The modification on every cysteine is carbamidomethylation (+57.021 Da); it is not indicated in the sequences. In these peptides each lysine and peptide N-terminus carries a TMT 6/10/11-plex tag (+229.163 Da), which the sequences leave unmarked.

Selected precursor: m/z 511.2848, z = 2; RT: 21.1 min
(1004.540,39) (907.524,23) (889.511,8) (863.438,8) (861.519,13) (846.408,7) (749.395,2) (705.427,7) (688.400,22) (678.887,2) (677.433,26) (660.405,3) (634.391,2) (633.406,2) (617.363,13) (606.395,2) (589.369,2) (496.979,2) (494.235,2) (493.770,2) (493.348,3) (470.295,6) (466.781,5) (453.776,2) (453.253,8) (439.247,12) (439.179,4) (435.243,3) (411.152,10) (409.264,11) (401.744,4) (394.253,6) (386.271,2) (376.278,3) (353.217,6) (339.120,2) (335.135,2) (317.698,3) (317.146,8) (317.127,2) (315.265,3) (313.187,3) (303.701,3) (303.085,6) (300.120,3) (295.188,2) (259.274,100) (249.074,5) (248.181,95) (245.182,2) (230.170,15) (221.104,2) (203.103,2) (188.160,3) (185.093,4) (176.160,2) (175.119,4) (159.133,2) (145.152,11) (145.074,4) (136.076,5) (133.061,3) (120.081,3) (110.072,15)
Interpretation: RTFAPSN (90%)
Modified residues: only the fixed ones | Formula: C42[13C]4H73N12[15N]O13 | Precursor mass error: -0.5 ppm | Bond coverage: 5 of 6 | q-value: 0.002 | Measured neutral mass: 1020.555 Da | Residues the ladder does not order: T2-F3
Peak assignments:
133.061,y1
317.146,y3
386.271,b1
634.391,b3
705.427,b4
353.217,b4 2+
401.744,b5 2+
889.511,b6
300.120,y3-NH3
470.295,b2-NH3
617.363,b3-NH3
688.400,b4-NH3
606.395,a3
677.433,a4
861.519,a6
120.081,imm F
230.170,intact tag

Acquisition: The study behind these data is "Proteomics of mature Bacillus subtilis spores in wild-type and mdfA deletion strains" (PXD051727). In terms of species, the sample is from Bacillus subtilis PY79. Sample details: strain: PY79; material: mature spores; extract: high pH reversed-phase peptide fraction; fraction: 8. enzyme=trypsin. Recorded on Orbitrap Fusion.